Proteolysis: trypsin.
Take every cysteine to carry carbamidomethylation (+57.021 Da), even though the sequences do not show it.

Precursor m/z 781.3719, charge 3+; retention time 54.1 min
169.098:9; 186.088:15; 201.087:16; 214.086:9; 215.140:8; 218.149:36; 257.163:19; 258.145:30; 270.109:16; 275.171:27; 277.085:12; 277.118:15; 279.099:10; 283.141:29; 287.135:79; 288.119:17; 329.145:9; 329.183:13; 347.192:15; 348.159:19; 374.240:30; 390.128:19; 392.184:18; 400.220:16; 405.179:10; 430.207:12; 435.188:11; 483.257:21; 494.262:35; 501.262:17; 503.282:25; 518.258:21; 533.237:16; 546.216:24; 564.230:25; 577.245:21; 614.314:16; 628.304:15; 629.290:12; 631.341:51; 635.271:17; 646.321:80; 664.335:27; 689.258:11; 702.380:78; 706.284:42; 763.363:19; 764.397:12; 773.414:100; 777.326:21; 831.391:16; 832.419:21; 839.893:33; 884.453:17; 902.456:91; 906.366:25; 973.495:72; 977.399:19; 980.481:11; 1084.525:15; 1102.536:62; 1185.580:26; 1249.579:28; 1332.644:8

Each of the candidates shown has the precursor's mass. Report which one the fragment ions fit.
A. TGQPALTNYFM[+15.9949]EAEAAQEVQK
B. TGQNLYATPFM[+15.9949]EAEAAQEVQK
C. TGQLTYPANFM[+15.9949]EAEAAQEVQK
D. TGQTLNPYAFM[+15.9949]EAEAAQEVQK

C, i.e. TGQLTYPANFM[+15.9949]EAEAAQEVQK. b and y ions with a match: 11 for A, 11 for B, 16 for C and 12 for D.

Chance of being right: 99%
What each peak is: 169.098 (PA internal); 186.088 (GQ internal); 201.087 (EA internal); 215.140 (LT internal); 257.163 (y2-H2O); 258.145 (y2-NH3); 270.109 (b3-NH3); 275.171 (y2); 277.085 (M[+15.9949]E internal); 283.141 (PAN internal); 287.135 (b3); 329.145 (AQE internal); 374.240 (y3); 400.220 (b4); 430.207 (PANF internal); 483.257 (b5-H2O); 501.262 (b5); 503.282 (y4); 577.245 (PANFM[+15.9949] internal); 614.314 (y5-NH3); 631.341 (y5); 646.321 (b6-H2O); 664.335 (b6); 702.380 (y6); 706.284 (PANFM[+15.9949]E internal); 773.414 (y7); 832.419 (b8); 839.893 (y15 2+); 884.453 (y8-H2O); 902.456 (y8); 973.495 (y9); 1084.525 (y10-H2O); 1102.536 (y10); 1185.580 (y11-CH4SO); 1249.579 (y11); 1332.644 (y12-CH4SO)